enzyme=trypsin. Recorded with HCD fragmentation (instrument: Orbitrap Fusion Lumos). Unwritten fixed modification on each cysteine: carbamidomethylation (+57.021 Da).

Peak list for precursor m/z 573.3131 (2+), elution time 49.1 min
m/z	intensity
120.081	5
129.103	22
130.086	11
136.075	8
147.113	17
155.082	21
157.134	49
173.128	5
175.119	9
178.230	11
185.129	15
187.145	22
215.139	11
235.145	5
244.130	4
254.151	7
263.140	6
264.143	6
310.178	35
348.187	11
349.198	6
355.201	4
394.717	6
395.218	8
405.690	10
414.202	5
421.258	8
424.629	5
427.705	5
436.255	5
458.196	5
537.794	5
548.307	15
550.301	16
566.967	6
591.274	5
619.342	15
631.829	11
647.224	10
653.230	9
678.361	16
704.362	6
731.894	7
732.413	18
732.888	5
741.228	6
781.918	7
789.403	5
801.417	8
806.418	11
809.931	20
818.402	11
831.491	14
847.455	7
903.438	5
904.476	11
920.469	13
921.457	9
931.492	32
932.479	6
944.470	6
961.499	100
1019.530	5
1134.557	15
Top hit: ALGGDLASINSK [0.99]
PTMs: none | Molecular formula: C48H84N14O18 | Error: +2.5 ppm | Matched intensity: 41% | Residues whose order the peaks leave open: S8-I9, N10-S11
What each peak is: {"147.113": "y1", "348.187": "y3", "548.307": "y5", "619.342": "y6", "310.178": "y6++", "847.455": "y8", "904.476": "y9", "961.499": "y10", "537.794": "y11++", "185.129": "b2", "414.202": "b5", "129.103": "y1-H2O", "130.086": "y1-NH3", "944.470": "y10-NH3", "157.134": "a2"}